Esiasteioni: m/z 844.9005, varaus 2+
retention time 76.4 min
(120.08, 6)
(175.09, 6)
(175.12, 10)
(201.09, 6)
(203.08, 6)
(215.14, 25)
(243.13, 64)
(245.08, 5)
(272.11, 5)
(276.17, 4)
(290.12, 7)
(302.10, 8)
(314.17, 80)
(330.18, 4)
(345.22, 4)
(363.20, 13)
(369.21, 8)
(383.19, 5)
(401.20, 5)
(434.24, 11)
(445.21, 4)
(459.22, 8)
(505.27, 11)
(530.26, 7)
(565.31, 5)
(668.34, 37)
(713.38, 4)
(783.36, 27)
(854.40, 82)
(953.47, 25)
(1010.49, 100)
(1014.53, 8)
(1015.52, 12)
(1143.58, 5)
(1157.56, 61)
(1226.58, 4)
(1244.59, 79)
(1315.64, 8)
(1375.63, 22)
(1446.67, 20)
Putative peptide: LEAMSFGVADYAASTR [confident]
Chemical formula: C73H113N19O25S | Precursor error: -0.7 ppm | Share of listed intensity explained: 88% | Bonds covered: 14 of 15
Fragment annotation: 120.08 -> imm. F, 175.09 -> int(AM-CO), 175.12 -> y1, 201.09 -> int(EA), 203.08 -> int(AM), 215.14 -> a2, 243.13 -> b2, 272.11 -> int(AMS-H2O), 276.17 -> y2, 290.12 -> int(AMS), 314.17 -> b3, 363.20 -> y3, 434.24 -> y4, 445.21 -> b4, 505.27 -> y5, 668.34 -> y6, 783.36 -> y7, 854.40 -> y8, 953.47 -> y9, 1010.49 -> y10, 1157.56 -> y11, 1226.58 -> y12-H2O, 1244.59 -> y12, 1375.63 -> y13, 1446.67 -> y14

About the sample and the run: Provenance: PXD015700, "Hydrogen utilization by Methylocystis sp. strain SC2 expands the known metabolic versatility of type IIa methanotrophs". Species of origin: Methylocystis hydrogenophila. Experimental condition: strain: SC2; material: cells. Enzymatic digestion was performed using trypsin. Note that the instrument was Q Exactive.